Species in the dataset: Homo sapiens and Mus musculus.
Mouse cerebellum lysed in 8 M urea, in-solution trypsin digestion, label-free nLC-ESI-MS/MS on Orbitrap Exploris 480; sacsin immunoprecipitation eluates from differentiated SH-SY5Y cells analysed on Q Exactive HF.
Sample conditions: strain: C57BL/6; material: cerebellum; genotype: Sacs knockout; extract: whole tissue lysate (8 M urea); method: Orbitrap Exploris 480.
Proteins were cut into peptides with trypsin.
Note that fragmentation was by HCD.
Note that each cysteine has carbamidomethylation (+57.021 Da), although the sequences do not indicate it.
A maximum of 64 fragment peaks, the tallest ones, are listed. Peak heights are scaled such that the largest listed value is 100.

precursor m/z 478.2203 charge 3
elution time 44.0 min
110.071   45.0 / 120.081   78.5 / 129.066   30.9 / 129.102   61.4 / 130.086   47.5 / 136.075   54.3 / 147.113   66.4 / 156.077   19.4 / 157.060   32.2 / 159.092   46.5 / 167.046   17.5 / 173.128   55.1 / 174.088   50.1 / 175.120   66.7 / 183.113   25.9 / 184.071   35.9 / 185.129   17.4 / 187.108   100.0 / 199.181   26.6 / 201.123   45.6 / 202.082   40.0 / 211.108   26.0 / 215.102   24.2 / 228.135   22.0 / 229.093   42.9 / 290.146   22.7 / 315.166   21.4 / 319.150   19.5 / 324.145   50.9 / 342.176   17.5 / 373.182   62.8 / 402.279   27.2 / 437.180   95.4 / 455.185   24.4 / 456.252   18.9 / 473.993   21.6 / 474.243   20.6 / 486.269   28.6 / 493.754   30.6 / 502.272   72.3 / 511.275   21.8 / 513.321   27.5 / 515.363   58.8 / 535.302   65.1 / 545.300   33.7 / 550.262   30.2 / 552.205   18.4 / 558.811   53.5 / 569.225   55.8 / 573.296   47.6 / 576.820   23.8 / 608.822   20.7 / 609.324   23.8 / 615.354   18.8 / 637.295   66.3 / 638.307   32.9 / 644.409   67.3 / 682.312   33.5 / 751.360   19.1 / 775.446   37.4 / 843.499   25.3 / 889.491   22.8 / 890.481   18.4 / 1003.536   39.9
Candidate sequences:
#1 WHMNLNSLM[+15.9949]DR (0.99)
Modifications: oxidation on M9
Monoisotopic mass: 1431.6387 Da
Share of listed intensity explained: 30%
Bond coverage: 9 of 10
Source protein: Endonuclease domain-containing 1 protein (Endod1, Q8C522)
Position in protein: 174-184
Protein's organism: Mus musculus
Precursor neutral mass: 1431.639 Da
Residues whose order the peaks leave open: W1-H2
Marked peaks:
110.071   45.0 = imm(H) / 120.081   78.5 = none / 129.066   30.9 = none / 129.102   61.4 = none / 130.086   47.5 = none / 136.075   54.3 = none / 147.113   66.4 = none / 156.077   19.4 = none / 157.060   32.2 = none / 159.092   46.5 = imm(W) / 167.046   17.5 = none / 173.128   55.1 = none / 174.088   50.1 = none / 175.120   66.7 = y(1) / 183.113   25.9 = none / 184.071   35.9 = none / 185.129   17.4 = none / 187.108   100.0 = none / 199.181   26.6 = none / 201.123   45.6 = none / 202.082   40.0 = none / 211.108   26.0 = none / 215.102   24.2 = none / 228.135   22.0 = none / 229.093   42.9 = none / 290.146   22.7 = y(2) / 315.166   21.4 = internal LNS / 319.150   19.5 = y(5)(2+) / 324.145   50.9 = b(2) / 342.176   17.5 = internal NLN / 373.182   62.8 = y(3)-64 / 402.279   27.2 = none / 437.180   95.4 = y(3) / 455.185   24.4 = b(3) / 456.252   18.9 = none / 473.993   21.6 = none / 474.243   20.6 = none / 486.269   28.6 = y(4)-64 / 493.754   30.6 = none / 502.272   72.3 = none / 511.275   21.8 = none / 513.321   27.5 = none / 515.363   58.8 = none / 535.302   65.1 = none / 545.300   33.7 = none / 550.262   30.2 = y(4) / 552.205   18.4 = b(4)-17 / 558.811   53.5 = none / 569.225   55.8 = b(4) / 573.296   47.6 = y(5)-64 / 576.820   23.8 = none / 608.822   20.7 = none / 609.324   23.8 = none / 615.354   18.8 = none / 637.295   66.3 = y(5) / 638.307   32.9 = none / 644.409   67.3 = none / 682.312   33.5 = b(5) / 751.360   19.1 = none / 775.446   37.4 = none / 843.499   25.3 = none / 889.491   22.8 = none / 890.481   18.4 = none / 1003.536   39.9 = none